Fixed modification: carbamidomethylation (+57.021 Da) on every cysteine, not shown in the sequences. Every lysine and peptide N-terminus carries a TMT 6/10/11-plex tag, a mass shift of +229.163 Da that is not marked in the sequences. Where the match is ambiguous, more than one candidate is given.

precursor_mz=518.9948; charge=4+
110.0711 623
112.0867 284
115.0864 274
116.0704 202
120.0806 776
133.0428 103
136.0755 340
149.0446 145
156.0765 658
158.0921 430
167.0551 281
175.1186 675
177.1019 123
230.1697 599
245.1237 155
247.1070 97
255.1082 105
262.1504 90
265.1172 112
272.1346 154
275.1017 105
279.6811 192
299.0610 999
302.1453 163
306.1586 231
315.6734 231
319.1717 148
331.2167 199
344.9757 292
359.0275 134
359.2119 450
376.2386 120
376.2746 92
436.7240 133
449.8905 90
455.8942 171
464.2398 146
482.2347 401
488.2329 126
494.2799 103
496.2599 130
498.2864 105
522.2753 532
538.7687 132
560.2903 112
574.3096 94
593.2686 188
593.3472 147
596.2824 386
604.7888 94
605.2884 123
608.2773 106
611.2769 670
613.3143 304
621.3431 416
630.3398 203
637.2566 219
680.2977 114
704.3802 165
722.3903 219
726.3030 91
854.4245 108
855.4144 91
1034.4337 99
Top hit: ERDQGGFGDRN[+0.9840]EYGSR
Estimated probability: 70%
Other candidates: ERDQGGFGDR[+0.9840]NEYGSR 30%
The doubt is over which residue is modified.
Protein match: Far upstream element-binding protein 2 (KHSRP, Q92945)
Position in protein: 305-320
Organism: Homo sapiens
Measured neutral mass: 2071.950 Da
Labelled peaks for the first candidate: 112.0867 -> imm. R-NH3 | 120.0806 -> imm. F | 136.0755 -> imm. Y | 158.0921 -> y1-NH3 | 175.1186 -> y1 | 230.1697 -> intact tag | 245.1237 -> y2-NH3 | 262.1504 -> y2 | 272.1346 -> RD internal | 302.1453 -> y3-NH3 | 315.6734 -> b3^2+ | 319.1717 -> y3 | 331.2167 -> a1 | 359.2119 -> b1 | 436.7240 -> b6^2+ | 449.8905 -> b10^3+ | 482.2347 -> y4 | 488.2329 -> b11^3+ | 498.2864 -> b2-NH3 | 538.7687 -> b8^2+ | 593.2686 -> y5-H2O | 596.2824 -> b9^2+ | 611.2769 -> y5 | 613.3143 -> b3-NH3 | 630.3398 -> b3 | 726.3030 -> y6 | 854.4245 -> b6-H2O | 855.4144 -> b6-NH3

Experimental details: Sample origin: Homo sapiens. Conditions of this sample: strain: KKU-213; material: biliary tract cancer cells; extract: whole proteome. The digest was prepared with trypsin. MS/MS acquired on Q Exactive.